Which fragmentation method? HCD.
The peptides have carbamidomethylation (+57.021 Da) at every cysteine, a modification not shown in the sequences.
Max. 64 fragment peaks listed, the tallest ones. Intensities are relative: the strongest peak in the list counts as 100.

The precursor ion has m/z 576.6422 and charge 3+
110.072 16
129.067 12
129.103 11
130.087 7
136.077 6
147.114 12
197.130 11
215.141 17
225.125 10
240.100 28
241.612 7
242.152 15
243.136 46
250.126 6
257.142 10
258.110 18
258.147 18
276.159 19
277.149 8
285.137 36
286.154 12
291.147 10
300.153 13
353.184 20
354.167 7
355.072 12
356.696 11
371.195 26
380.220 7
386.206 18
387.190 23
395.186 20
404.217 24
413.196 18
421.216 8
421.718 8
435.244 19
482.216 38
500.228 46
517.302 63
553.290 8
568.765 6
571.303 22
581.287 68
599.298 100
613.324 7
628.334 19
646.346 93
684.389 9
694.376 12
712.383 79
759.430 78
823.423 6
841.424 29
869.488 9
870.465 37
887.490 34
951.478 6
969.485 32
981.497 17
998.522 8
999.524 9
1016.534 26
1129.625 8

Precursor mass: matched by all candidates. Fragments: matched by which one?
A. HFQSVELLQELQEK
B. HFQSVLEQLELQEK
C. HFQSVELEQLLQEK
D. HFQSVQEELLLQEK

B
Matches (b and y ions) = 14 for A, 20 for B, 13 for C and 10 for D.

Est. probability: 0.99
Peak labels: 110.072 = H immonium, 129.103 = y1-H2O, 130.087 = y1-NH3, 147.114 = y1, 215.141 = int(LE-CO), 225.125 = int(LE-H2O), 240.100 = int(EQ-H2O), 241.612 = b4-H2O^2+, 242.152 = int(QL), 243.136 = int(LE), 257.142 = a2, 258.110 = int(EQ), 258.147 = y2-H2O, 276.159 = y2, 285.137 = b2, 291.147 = b5-H2O^2+, 300.153 = b5^2+, 353.184 = int(LEQ-H2O), 356.696 = b6^2+, 371.195 = int(LEQ), 380.220 = y6^2+, 386.206 = y3-H2O, 387.190 = y3-NH3, 395.186 = b3-H2O, 404.217 = y3, 413.196 = b3, 421.216 = b7^2+, 421.718 = b7^2+ isotope, 435.244 = y7-H2O^2+, 482.216 = b4-H2O, 500.228 = b4, 517.302 = y4, 571.303 = a5, 581.287 = b5-H2O, 599.298 = b5, 628.334 = y5-H2O, 646.346 = y5, 684.389 = a6, 694.376 = b6-H2O, 712.383 = b6, 759.430 = y6, 823.423 = b7-H2O, 841.424 = b7, 870.465 = y7-NH3, 887.490 = y7, 951.478 = b8-H2O, 969.485 = b8, 998.522 = y8-H2O, 999.524 = y8-H2O isotope, 1016.534 = y8, 1129.625 = y9